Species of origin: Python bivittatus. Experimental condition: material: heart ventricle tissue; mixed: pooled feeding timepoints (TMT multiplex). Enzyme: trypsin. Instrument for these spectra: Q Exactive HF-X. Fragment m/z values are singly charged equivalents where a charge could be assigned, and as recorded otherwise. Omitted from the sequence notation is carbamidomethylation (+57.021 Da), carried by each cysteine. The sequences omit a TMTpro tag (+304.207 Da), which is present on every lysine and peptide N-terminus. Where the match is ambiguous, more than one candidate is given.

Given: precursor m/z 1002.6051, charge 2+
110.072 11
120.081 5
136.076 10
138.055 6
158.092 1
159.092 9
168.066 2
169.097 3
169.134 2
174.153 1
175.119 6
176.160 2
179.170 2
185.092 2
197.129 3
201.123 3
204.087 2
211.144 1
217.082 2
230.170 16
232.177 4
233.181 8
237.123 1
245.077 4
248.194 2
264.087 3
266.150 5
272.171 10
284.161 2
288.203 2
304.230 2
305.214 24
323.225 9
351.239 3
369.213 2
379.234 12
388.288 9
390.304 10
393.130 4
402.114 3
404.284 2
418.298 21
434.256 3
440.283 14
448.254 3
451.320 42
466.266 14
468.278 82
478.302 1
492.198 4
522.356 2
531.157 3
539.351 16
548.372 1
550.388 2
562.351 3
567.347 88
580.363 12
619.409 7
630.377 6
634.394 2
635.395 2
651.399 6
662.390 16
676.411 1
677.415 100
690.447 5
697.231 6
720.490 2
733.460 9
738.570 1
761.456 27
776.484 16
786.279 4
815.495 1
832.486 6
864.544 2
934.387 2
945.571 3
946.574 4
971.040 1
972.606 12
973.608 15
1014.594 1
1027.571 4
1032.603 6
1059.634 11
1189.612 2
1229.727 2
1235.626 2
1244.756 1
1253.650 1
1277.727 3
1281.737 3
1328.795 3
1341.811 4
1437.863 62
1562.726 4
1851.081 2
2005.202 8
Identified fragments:
451.320  y(1) +K
580.363  y(2) +E
677.415  y(3) +P
776.484  y(4) +V
972.606  y(6) +PV
1059.634  y(7) +S
1437.863  y(11)
468.278  b(1) +Y
567.347  b(2) +V
761.456  b(4) +PP
832.486  b(5) +A
945.571  b(6) +I
1032.603  b(7) +S
562.351  y(2)-H2O
662.390  y(10)-NH3++
1014.594  b(7)-H2O
440.283  a(1)
539.351  a(2)
733.460  a(4)
169.097  internal PA
169.134  internal VP-CO
185.092  internal SP
197.129  internal VP
201.123  internal IS
266.150  internal PPA
284.161  internal SPV
369.213  internal PAIS
379.234  internal PPAI
466.266  internal PPAIS
136.076  immonium Y
305.214  tag ion
946.574  b(6) 13C
973.608  y(6) 13C
Candidates, best first:
1. YVPPAISPVVPEK (confidence 99%)
Modified residues: only the fixed ones
Elemental formula: C83[13C]14H156N16[15N]4O24
Intensity explained: 70%
Cleavages seen: 10 of 12
Protein: Ubiquitin carboxyl-terminal hydrolase (USP10, A0A9F5IQL6)
Species: Python bivittatus
Precursor neutral mass: 2003.196 Da
Order not shown by the fragments: P8-V9